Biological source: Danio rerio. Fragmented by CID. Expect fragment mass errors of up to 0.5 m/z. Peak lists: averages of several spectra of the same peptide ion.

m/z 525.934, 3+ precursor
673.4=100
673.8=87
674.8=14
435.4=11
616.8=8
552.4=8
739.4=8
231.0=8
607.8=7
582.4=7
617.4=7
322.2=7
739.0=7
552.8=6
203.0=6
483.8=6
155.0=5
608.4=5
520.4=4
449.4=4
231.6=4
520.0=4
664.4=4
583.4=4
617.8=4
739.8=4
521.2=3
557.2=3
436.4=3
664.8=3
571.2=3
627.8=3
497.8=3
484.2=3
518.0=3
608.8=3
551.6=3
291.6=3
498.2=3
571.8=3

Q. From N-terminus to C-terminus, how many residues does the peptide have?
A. Residue count: 12.

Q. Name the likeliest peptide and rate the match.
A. VMLEDKDYFLFR (99%)

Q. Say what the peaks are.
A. 322.2 y2+; 435.4 y3+; 436.4 y3+ isotope; 497.8 b8++; 552.4 y8++; 582.4 y4+; 616.8 y9++; 673.4 y10++; 739.0 y11++

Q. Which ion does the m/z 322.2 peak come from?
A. m/z 322.2 corresponds to y2+, i.e. the last 2 residues (FR), charge 1+.

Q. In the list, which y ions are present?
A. y2, y3, y4, y8, y9, y10 and y11.